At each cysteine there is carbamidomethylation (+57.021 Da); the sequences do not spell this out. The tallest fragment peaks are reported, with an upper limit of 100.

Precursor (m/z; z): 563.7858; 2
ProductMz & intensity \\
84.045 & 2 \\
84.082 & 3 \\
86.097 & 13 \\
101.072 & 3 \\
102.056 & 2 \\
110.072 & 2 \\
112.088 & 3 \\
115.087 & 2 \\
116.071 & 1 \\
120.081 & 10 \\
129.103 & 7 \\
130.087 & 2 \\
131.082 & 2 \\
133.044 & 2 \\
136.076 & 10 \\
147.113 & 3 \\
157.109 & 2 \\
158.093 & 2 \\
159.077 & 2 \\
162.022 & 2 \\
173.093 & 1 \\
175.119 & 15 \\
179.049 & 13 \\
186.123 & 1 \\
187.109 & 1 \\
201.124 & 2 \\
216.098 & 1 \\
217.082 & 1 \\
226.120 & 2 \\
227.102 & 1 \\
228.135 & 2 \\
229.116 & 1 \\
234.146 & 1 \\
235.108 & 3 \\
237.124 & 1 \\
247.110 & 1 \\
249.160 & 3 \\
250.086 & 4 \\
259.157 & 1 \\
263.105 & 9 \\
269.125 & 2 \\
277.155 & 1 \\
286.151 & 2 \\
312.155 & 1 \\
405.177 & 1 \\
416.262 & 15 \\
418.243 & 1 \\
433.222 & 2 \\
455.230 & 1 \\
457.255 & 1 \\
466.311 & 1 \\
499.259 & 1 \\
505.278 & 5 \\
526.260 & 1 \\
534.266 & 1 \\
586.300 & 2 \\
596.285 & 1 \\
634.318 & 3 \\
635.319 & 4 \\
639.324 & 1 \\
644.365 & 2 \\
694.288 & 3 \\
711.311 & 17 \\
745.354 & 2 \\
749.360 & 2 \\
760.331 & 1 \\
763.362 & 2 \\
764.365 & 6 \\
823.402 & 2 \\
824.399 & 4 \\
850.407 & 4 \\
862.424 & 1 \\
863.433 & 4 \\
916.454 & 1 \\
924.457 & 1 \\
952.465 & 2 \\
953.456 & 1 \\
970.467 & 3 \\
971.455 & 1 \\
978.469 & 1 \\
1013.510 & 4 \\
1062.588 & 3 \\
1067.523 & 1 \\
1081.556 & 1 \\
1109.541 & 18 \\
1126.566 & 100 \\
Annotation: {"p+": 1126.566, "b5+": 711.311, "y1+": 175.119, "y3+": 416.262, "imm L/I": 86.097, "imm F": 120.081, "imm Y": 136.076, "b6+": 824.399, "b5-NH3+": 694.288, "imm Q": 101.072, "imm R-NH3": 112.088, "y7+": 970.467, "y1-H2O+": 157.109, "imm E-H2O": 84.045, "y2-NH3+": 286.151, "y1-NH3+": 158.093, "b3+": 433.222, "imm E": 102.056, "b7+": 952.465, "y6+": 823.402, "a7+": 924.457, "b4+": 596.285}
Best match: RFEYDIQR
Estimated confidence: 99%
Monoisotopic mass: 1125.5567 Da | Precursor error: +0.3 ppm | Explained intensity: 56% | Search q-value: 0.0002 | Protein: ubiquitinyl hydrolase 1 (SMACR_02643, A0A8S9A397) | Position in protein: 424-431 | Species: Sordaria macrospora

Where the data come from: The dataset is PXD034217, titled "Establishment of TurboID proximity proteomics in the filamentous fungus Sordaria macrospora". Sample: Sordaria macrospora. Experimental condition: material: mycelium; medium: Sordaria Westergaard's medium with 50 nM biotin and 40 mg/L arginine; time: 4 days growth; treatment: biotin boost 10 µM, 30 min; extract: biotin affinity purification (Strep-Tactin). Digestion of the proteins employed trypsin. Instrument | Q Exactive HF. Fragments with a clear isotope pattern were recalculated as singly charged ions.